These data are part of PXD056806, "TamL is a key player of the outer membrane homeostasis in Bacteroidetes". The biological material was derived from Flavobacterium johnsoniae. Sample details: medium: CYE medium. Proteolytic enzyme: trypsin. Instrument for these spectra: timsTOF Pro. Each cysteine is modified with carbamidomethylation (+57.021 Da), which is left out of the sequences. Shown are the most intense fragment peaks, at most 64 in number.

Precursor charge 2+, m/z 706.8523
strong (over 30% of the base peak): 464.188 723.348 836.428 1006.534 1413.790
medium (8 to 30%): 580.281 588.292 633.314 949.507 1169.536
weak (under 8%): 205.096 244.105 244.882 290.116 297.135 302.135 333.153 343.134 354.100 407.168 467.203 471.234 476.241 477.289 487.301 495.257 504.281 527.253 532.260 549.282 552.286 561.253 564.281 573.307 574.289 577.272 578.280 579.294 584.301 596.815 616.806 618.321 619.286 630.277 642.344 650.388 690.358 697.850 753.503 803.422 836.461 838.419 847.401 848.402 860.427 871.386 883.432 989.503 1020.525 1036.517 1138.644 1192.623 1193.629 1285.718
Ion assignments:
836.428	y7
1006.534	y9
723.348	y6
464.188	b4
949.507	y8
588.292	y10-NH3++
989.503	y9-NH3
596.815	y10++
549.282	a5
343.134	internal NNN
577.272	b5
407.168	b3
495.257	y4
690.358	b6
697.850	precursor-H2O++
1192.623	y10
Interpretation: GYWGILNNNAYK (confidence 0.99)
Monoisotopic mass: 1411.6884 Da | Error: +1.1 ppm | Taxon: Flavobacterium johnsoniae | Specificity: one end was not made by the enzyme